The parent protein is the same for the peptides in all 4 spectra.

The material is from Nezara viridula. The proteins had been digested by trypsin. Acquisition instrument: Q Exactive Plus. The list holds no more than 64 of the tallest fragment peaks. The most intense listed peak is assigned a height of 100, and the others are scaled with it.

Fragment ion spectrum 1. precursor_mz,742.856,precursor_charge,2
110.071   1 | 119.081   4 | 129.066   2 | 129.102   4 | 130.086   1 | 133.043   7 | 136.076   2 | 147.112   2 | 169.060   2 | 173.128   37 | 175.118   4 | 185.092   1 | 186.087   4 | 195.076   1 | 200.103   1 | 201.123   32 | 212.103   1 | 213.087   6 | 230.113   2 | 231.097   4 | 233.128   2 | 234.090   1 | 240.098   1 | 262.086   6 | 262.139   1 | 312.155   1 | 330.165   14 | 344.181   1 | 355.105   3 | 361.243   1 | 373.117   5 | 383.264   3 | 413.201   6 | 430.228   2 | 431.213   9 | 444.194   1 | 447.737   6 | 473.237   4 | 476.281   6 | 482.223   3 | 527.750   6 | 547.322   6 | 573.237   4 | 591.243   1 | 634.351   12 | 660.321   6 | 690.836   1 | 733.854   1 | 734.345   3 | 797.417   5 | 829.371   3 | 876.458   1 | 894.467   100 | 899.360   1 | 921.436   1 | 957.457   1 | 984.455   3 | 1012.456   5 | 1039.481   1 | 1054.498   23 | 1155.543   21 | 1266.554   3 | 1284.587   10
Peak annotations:
133.043	immonium C(cam)
136.076	immonium Y
173.128	a2
175.118	y1
201.123	b2
213.087	int. ET-H2O
231.097	int. ET
234.090	int. TC(+57.02)-CO
262.086	int. TC(+57.02)
312.155	b3-H2O
330.165	b3
344.181	int. LET
413.201	b4-H2O
431.213	b4
447.737	y8²⁺
476.281	y4
527.750	y9²⁺
547.322	y5
573.237	b5-H2O
591.243	b5
634.351	y6
733.854	parent-H2O²⁺
734.345	parent-NH3²⁺
797.417	y7
876.458	y8-H2O
894.467	y8
1054.498	y9
1155.543	y10
1284.587	y11
Peptide call: SLETC(+57.02)PYSASTLR (0.99)

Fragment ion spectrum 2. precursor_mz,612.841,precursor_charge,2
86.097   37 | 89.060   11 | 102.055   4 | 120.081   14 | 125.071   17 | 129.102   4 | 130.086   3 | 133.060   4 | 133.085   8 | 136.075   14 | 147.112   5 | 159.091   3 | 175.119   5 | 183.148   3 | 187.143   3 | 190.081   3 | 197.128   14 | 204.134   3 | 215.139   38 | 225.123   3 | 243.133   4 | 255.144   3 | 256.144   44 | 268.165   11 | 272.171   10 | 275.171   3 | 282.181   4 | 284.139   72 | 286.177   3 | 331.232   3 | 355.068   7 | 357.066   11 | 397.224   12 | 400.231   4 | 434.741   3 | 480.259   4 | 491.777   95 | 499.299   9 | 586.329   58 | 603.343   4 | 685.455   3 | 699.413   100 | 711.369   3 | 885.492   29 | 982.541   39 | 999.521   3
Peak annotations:
86.097	immonium L/I
102.055	a1
159.091	immonium W
175.119	y1
215.139	a2
225.123	b2-H2O
243.133	b2
255.144	y2-NH3
256.144	int. PW-CO
272.171	y2
284.139	int. PW
397.224	int. IPW
400.231	y3
434.741	y7-NH3²⁺
491.777	y8²⁺
499.299	y4
586.329	y5
699.413	y6
885.492	y7
982.541	y8
Peptide call: EIPWLSVQPR (0.99)

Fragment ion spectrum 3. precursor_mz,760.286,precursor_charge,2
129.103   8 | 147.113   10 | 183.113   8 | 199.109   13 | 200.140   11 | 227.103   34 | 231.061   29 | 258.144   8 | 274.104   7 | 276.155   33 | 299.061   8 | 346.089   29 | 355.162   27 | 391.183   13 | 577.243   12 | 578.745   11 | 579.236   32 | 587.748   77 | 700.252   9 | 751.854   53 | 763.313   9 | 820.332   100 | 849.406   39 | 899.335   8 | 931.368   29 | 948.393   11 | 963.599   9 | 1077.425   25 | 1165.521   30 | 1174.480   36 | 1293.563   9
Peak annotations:
129.103	y1-H2O
147.113	y1
199.109	int. PE-CO
227.103	int. PE
231.061	b2
258.144	y2-H2O
276.155	y2
346.089	b3
355.162	int. PEQ
391.183	y3
577.243	y5
578.745	y11-H2O²⁺
579.236	y11-NH3²⁺
587.748	y11²⁺
763.313	y7
820.332	y8
931.368	y9-NH3
948.393	y9
1077.425	y10
1174.480	y11
Peptide call: DDDPEQGGEGEDEK (0.99)

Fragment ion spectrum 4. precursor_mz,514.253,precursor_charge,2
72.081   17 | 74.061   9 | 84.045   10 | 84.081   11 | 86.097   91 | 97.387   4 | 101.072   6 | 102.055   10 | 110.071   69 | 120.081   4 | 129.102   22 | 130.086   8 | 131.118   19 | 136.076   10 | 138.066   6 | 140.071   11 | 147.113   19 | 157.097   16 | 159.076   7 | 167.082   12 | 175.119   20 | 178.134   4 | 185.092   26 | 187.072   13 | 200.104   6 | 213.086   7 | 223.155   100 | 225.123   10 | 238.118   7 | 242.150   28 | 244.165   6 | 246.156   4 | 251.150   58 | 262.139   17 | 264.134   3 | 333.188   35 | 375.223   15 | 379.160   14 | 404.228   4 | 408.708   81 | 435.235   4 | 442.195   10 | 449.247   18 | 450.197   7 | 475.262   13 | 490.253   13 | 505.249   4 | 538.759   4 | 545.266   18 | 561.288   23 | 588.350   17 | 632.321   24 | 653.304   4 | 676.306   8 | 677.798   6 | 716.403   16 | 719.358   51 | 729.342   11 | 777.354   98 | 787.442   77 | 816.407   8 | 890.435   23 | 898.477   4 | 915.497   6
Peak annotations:
74.061	immonium T
86.097	immonium L/I
110.071	immonium H
159.076	int. GT
175.119	y1
185.092	int. PD-CO
213.086	int. PD
223.155	a2
251.150	b2
264.134	y5-H2O²⁺
333.188	y3
505.249	parent-H2O²⁺
545.266	y5
676.306	y6
777.354	y7
890.435	y8
Peptide call: HITMPDGTR (0.99)
Probably mixed in: IQAQLATQR (2+), giving b2 242.150, y4 475.262, y5 588.350, y6 716.403, y7 787.442, y8 915.497

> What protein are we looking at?
Dynein heavy chain, cytoplasmic (NEZAVI_LOCUS2277, A0A9P0DZZ6).